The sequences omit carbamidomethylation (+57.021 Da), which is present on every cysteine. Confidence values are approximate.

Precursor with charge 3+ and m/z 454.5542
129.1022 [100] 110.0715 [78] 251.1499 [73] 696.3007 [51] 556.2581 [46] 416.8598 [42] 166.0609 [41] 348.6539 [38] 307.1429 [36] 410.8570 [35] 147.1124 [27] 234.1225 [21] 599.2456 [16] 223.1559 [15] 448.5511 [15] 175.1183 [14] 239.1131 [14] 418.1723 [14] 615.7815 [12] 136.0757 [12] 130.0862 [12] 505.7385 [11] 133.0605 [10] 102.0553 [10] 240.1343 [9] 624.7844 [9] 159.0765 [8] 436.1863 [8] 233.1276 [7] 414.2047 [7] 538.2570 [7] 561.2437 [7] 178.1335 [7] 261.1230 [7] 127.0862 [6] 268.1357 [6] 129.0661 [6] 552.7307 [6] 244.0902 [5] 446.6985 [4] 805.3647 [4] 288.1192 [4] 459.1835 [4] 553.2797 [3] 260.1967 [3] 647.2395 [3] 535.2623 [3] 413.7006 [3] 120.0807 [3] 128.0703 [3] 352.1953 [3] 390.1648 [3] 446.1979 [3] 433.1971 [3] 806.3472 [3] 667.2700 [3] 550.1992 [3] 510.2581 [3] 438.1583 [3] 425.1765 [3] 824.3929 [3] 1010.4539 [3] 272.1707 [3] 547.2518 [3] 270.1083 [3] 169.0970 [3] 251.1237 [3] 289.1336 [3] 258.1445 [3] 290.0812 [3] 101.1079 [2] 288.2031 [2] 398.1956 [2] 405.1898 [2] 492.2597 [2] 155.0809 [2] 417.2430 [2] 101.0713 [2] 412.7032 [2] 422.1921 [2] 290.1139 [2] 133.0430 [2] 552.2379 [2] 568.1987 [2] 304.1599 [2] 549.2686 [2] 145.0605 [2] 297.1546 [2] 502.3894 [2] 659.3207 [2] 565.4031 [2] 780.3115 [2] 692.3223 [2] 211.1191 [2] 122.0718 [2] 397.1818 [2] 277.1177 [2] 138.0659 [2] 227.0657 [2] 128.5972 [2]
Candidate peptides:
* IHTGEKPYECK | 55%
* IHTGEKPYQ(+0.98)CK | 15%
* LHTGEKPYQ(+0.98)CK | 15%
Measured neutral mass: 1360.641 Da
Matched peaks, taking the likeliest candidate:
ion	m/z
Imm-K	101.1079
Imm-E	102.0553
Imm-H	110.0715
y_1-18	129.1022
y_1-17	130.0862
Imm-C(cam)	133.0430
Imm-Y	136.0757
y_1	147.1124
internal-TG	159.0765
internal-HT-28	211.1191
a_2	223.1559
internal-PY-28	233.1276
internal-HT	239.1131
internal-EK-18	240.1343
b_2	251.1499
internal-EK	258.1445
internal-PY	261.1230
internal-TGE-18	270.1083
internal-TGE	288.1192
y_2-18	289.1336
internal-EC	290.0812
y_2-17	290.1139
y_2	307.1429
y_5^2+	348.6539
b_3	352.1953
internal-PYE	390.1648
y_6^2+	412.7032
y_10^3+	416.8598
y_3-18	418.1723
internal-HTGE	425.1765
y_3	436.1863
precursor-18^3+	448.5511
y_8^2+	505.7385
b_5	538.2570
y_9-18^2+	547.2518
internal-PYEC	550.1992
y_9^2+	556.2581
y_4	599.2456
y_10-18^2+	615.7815
y_10^2+	624.7844
y_5	696.3007
y_6	824.3929
y_8	1010.4539

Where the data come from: The sample is from Homo sapiens. Recorded for this sample: material: peripheral blood mononuclear cell nuclear extract; treatment: none (nuclear proteome); extract: nuclear extract, FASP digest; method: label-free, SAX fractionation; fraction: SAX pH 5. Protein cleavage by trypsin. Peptide fragmentation: HCD.